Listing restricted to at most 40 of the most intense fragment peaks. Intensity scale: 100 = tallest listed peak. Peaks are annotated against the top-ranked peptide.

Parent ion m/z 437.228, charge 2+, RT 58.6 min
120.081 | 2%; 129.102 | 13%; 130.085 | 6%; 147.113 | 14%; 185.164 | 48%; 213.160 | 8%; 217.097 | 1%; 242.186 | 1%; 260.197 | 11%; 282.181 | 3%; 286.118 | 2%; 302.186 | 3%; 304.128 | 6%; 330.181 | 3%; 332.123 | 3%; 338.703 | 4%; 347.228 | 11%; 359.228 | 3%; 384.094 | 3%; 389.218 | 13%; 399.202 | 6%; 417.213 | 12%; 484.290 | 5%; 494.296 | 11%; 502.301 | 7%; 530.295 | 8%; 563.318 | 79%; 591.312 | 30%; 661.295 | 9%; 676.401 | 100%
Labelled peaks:
147.11 → y1 +K
260.20 → y2 +L
347.23 → y3 +S
494.30 → y4 +F
661.30 → y5 +S(+79.97)
213.16 → b2 +VL
129.10 → y1-H2O
130.09 → y1-NH3
242.19 → y2-H2O
563.32 → y5-H3PO4
676.40 → y6-H3PO4
338.70 → y6-H3PO4++
282.18 → b3-H3PO4
185.16 → a2
120.08 → immonium F
First choice: VLS(+79.97)FSLK
P(correct): 0.99
Mods: phosphorylation on S3
Monoisotopic mass: 872.4409 Da
Bonds covered: 5 of 6
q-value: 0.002
From protein: 2'-5'-oligoadenylate synthase 2 (OAS2, P29728)
Position in protein: 464-470
Species: Homo sapiens
Measured neutral mass: 872.441 Da
Order not shown by the fragments: V1-L2

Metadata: The origin of the sample is Homo sapiens. Sample details: material: cancer cell line. Proteins were subjected to digestion with trypsin. Acquired on Q Exactive Plus.